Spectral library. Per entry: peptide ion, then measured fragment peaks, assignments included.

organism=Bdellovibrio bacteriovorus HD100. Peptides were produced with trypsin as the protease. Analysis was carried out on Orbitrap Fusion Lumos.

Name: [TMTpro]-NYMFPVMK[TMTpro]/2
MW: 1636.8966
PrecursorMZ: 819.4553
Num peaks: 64
226.8212 30
227.1010 9
230.1693 17
232.1391 3
232.1753 3
233.1799 4
305.2131 13 tag ion
323.2238 6
326.1113 9
356.1437 5
388.2864 7
391.2600 4 a1
419.2563 27 b1
420.2398 4
439.1951 3
451.3186 28 y1
494.2684 6
507.2721 9
549.3148 4
552.2778 3
554.3232 16 a2
578.3450 9
582.3165 32 b2
582.3598 21 y2
606.3398 28
617.3427 5
619.3414 4
681.4257 5 y3
685.3649 14 a3
691.4291 3
706.9427 4
713.3590 59 b3
719.4232 29
754.4193 6
769.4338 4
777.4745 3
778.4794 100 y4
810.9391 7 p-NH3 2+
832.4324 17 a4
855.4705 5
860.4261 68 b4
879.0052 4
887.5124 9
925.5475 23 y5
926.4996 8
957.4752 5 b5
1027.5553 7
1028.5553 8 a6
1056.5538 21 b6
1187.5835 6 b7
1213.6168 6
1214.6168 7
1219.6477 7 y7
1333.6818 5
1342.6520 5
1343.6461 6
1408.7234 4
1472.7006 3
1476.7633 17
1478.7588 14
1479.7721 17
1480.7694 17
1482.7742 18
1569.7637 3
Confidence in the match: 99%

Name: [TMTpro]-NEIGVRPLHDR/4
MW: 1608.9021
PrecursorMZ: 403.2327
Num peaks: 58
110.0711 10 immonium H
175.1188 19 y1
207.6429 17
221.6403 9
226.8252 15
229.1398 4
230.1699 4
248.1937 2
285.2024 2
290.1457 5 y2
296.1714 2
299.6790 5
305.2144 14 tag ion
313.1983 6 int GVR
316.7027 4
319.7009 13
323.2247 20
363.5625 4
378.2666 7
388.7104 6 y6-NH3 2+
391.2620 4 a1
397.2235 4 y6 2+
414.2787 11
419.2570 43 b1
427.2037 5 y3
442.2735 38
451.3199 11
466.7566 9 y8-NH3 2+
475.2692 100 y8 2+
519.3395 4
520.3049 13 a2
522.3566 6
528.3391 8
530.2884 5 b2-H2O
531.8114 11 y9 2+
548.2993 41 b2
579.3777 8
601.3240 1
602.2970 1
619.3282 1 y5-H2O
620.3192 2 y5-NH3
632.3992 2
637.3409 24 y5
650.4150 6
653.4114 4
660.3932 3
703.4355 2
733.4543 1
745.5564 1
758.3994 1
759.3883 1
775.4194 14
792.4454 3
793.4340 2 y6
876.5280 2
882.5400 2
888.5069 2
932.5081 2 y8-NH3
Confidence in the match: 99%

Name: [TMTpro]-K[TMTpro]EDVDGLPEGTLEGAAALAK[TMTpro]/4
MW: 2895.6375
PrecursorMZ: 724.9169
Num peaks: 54
215.1386 1 int TL
226.8080 1
226.8217 17
227.1024 3 int PE
230.1697 2
243.1335 3 int LE
258.1068 1 int EGA
284.1243 5 int PEG
300.1547 4 int LEG
305.2145 2 tag ion
339.1649 1
357.1761 1
367.1608 10
385.1711 4 int PEGT
450.3157 1
451.3198 31 y1
480.2438 1
491.2977 6 b3 2+
522.3567 41 y2
552.3681 5
568.6528 3
577.9839 5
583.9891 6
598.3434 8 b5 2+
616.0147 7
626.8552 15 b6 2+
635.4415 19 y3
669.3998 14
682.8945 6
683.3967 100 b7 2+
706.4791 10 y4
711.3305 3
775.8588 3
777.5176 5 y5
796.4435 12 b9 2+
824.9551 11 b10 2+
853.9695 4
866.4731 25 b11-H2O 2+
875.4786 27 b11 2+
889.9187 7
905.5741 1 y7
923.0156 3 b12-H2O 2+
932.0256 3 b12 2+
945.9615 1
996.5436 2 b13 2+
997.0394 5 b13 2+ 13C
1025.0521 3 b14 2+
1060.5674 2 b15 2+
1138.5560 1
1156.0624 1
1195.6715 1 b5
1208.6775 1
1365.7843 6 b7
2342.7471 1
Confidence in the match: 99%

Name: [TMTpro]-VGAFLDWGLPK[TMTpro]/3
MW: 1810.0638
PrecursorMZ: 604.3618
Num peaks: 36
120.0808 11 immonium F
159.0916 23 immonium W
202.1090 5
226.8157 100
226.8319 40
230.1698 6
240.4954 6
274.6896 19 y2 2+
304.1655 6
305.2144 11 tag ion
346.2513 5
388.2886 16
404.2832 8 b1
427.2148 5
451.3195 55 y1
461.3039 8 b2
477.1811 6
522.3557 9
532.3410 19 b3
548.3715 75 y2
566.2955 7
567.2928 8
612.2321 6
679.4089 15 b4
680.3768 7
718.4174 8
745.5839 6
764.3311 5
792.4889 15 b5
849.4616 10
907.5187 49 b6
1021.5643 11
1053.5712 5
1155.7838 8
1180.8582 6
1331.5905 6
Confidence in the match: 99%

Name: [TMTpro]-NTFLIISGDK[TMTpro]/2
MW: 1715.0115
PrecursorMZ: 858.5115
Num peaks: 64
224.1029 8
226.8215 26
228.1342 13
230.1131 21
230.1696 11
233.1809 9
305.2146 16 tag ion
337.1868 9
352.1610 10
359.2364 13
376.2523 24
387.2448 21
387.7474 33
415.7565 48
416.2578 78
451.3226 37 y1
451.7946 25
465.2899 46
465.7920 85
466.2932 86
475.3217 27
500.8087 22
501.3105 59
501.8121 72
520.3049 20 b2
558.3533 13
603.3788 44
623.3690 19 y3
624.3298 13
667.3727 38 b3
678.4113 13
678.9089 17
710.3998 51 y4
711.3574 17
716.4617 25
717.4657 37
752.4603 10 a4
773.4837 16
774.4872 28
780.4570 71 b4
823.4833 39 y5
830.4339 8
830.5120 56
831.5081 100
849.5078 10 p-H2O 2+
893.5397 66 b5
902.5800 16
929.5746 28
930.5751 56
936.5666 27 y6
1000.6099 34
1001.6132 72
1002.6159 78
1006.6254 30 b6
1049.6566 12 y7
1093.6536 12 b7
1114.6979 26
1115.7003 34
1171.7168 10
1172.7200 19
1265.7050 13 b9
1297.7750 9 y9
1554.8824 32
1560.9059 20
Confidence in the match: 99%